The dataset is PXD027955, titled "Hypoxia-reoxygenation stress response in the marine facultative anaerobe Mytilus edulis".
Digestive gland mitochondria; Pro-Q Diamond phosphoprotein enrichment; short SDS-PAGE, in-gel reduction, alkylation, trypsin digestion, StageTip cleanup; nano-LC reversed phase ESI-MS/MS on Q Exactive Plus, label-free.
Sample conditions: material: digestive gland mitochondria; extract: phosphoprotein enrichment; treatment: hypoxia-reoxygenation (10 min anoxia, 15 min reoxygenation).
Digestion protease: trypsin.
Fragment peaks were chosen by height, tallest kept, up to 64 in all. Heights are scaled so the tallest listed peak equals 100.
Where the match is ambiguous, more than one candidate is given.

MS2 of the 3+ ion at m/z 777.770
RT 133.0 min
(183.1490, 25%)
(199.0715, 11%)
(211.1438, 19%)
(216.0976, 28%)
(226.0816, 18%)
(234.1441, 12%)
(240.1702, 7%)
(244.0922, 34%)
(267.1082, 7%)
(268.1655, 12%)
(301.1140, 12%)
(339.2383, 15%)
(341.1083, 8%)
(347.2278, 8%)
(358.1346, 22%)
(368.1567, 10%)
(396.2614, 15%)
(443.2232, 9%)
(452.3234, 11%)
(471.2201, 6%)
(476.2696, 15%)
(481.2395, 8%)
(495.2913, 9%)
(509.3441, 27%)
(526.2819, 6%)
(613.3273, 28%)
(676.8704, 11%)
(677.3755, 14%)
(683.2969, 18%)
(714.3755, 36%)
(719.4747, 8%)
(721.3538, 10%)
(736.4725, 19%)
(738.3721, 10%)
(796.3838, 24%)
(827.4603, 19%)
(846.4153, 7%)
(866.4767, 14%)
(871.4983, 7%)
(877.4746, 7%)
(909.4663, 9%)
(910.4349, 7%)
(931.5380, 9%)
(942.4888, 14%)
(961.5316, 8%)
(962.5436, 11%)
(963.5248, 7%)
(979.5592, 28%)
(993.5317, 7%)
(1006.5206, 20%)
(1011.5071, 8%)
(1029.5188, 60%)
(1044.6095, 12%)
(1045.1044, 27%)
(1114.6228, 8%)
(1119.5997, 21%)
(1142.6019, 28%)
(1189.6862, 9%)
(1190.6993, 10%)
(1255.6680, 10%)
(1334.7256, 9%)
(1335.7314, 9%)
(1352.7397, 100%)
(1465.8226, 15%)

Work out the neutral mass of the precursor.
With 1.00728 as the proton mass, (m/z − 1.00728) × 3 = 2330.288 Da.

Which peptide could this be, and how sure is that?
NEGGLGPIKIPLLSDITHEISK
Posterior probability: 0.99
Next best: none

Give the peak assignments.
183.1490 (int(PI-CO)), 211.1438 (int(PI)), 216.0976 (a2), 226.0816 (b2-H2O), 234.1441 (y2), 244.0922 (b2), 267.1082 (int(HE)), 268.1655 (int(LGP)), 301.1140 (b3), 339.2383 (int(PIK)), 341.1083 (b4-NH3), 347.2278 (y3), 358.1346 (b4), 368.1567 (int(THE)), 396.2614 (int(GPIK)), 443.2232 (a5), 452.3234 (int(PIKI)), 471.2201 (b5), 476.2696 (y4), 481.2395 (int(ITHE)), 526.2819 (int(PLLSD)), 613.3273 (y5), 676.8704 (y12²⁺), 677.3755 (y12²⁺+i), 714.3755 (y6), 721.3538 (b8-NH3), 738.3721 (b8), 827.4603 (y7), 866.4767 (b9), 942.4888 (y8), 979.5592 (b10), 1011.5071 (y9-H2O), 1029.5188 (y9), 1044.6095 (y20²⁺), 1045.1044 (y20²⁺+i), 1142.6019 (y10), 1189.6862 (b12), 1190.6993 (b12+i), 1334.7256 (y12-H2O), 1335.7314 (y12-H2O+i), 1352.7397 (y12), 1465.8226 (y13)

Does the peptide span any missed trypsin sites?
It contains 1, located after K9.

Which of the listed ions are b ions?
b2, b3, b4, b5, b8, b9, b10 and b12.

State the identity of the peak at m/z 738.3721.
m/z 738.3721 represents b8, namely the first 8 residues (NEGGLGPI), charge 1+.

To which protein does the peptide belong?
Flavin-containing monooxygenase (MEDL_63044, A0A8S3V4P6), residues 148 to 169 (shared; other genes: 1).